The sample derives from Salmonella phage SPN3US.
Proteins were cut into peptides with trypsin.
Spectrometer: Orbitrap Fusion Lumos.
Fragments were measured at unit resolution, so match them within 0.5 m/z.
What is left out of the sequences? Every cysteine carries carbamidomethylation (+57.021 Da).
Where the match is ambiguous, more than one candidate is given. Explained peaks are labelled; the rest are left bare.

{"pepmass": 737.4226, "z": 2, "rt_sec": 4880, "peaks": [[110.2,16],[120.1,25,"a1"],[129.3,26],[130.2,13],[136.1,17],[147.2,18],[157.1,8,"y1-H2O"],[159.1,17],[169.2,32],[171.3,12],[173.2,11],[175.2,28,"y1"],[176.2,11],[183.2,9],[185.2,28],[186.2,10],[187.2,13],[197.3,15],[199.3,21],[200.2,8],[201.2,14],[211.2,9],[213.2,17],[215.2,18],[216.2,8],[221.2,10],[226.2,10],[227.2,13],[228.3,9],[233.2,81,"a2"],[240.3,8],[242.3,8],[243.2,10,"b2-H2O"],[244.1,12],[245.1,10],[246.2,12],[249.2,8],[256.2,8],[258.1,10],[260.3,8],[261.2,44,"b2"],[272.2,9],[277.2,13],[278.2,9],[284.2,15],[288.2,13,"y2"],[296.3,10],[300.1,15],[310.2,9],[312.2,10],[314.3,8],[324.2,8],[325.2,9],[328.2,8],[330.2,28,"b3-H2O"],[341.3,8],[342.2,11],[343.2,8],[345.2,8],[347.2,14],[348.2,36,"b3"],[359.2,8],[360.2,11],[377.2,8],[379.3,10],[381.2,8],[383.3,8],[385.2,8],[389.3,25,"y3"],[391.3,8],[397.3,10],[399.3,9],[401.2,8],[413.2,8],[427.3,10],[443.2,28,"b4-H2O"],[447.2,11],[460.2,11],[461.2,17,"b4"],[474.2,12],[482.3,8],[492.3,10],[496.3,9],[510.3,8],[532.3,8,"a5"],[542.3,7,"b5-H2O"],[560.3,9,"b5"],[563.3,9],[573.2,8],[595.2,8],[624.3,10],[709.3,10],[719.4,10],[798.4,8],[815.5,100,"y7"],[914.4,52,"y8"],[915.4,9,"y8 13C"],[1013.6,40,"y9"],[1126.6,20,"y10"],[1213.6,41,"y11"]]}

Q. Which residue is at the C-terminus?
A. Arginine, R.

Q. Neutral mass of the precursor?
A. 1472.831 Da [(m/z − 1.00728) × 2].

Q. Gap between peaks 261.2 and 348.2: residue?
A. The peaks are 87.0 apart, matching serine (S) with residue mass 87.0.

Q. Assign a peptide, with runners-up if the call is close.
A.
* M[Oxidation]ISLVVPTLDTLR (secure, 99%)

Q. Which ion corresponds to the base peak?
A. The peak at m/z 815.5 is y7: the last 7 residues (PTLDTLR), charge 1+.